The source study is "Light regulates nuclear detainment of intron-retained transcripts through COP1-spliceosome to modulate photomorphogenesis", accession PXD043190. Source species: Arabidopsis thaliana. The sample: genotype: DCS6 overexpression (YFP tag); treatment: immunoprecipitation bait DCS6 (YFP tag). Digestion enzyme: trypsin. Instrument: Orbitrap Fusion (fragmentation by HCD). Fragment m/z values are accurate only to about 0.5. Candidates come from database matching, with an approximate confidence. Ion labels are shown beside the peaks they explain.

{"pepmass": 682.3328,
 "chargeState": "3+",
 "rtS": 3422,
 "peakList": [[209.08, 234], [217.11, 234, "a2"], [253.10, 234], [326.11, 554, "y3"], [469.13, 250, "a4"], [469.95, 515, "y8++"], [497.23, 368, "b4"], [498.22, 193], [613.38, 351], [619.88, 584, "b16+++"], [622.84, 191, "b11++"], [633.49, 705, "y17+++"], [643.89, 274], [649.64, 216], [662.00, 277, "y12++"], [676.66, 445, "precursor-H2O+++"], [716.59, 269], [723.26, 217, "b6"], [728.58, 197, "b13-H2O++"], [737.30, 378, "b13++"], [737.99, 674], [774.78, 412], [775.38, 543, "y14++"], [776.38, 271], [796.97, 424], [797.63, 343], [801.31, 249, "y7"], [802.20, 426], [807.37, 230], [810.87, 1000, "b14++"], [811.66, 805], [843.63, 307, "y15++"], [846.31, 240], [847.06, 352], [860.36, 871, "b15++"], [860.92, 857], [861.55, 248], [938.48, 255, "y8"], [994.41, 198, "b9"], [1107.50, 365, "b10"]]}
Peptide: FPDHPEIGTLHDNFVHAV (confidence 99%)
Mods: none; Chemical formula: C94H133N25O27; Calculated mass: 2043.9803 Da; Precursor error: -1.8 ppm; Share of listed intensity explained: 55%; Cleavages seen: 11 of 17; Precursor neutral mass: 2043.977 Da; Termini: one end was not made by the enzyme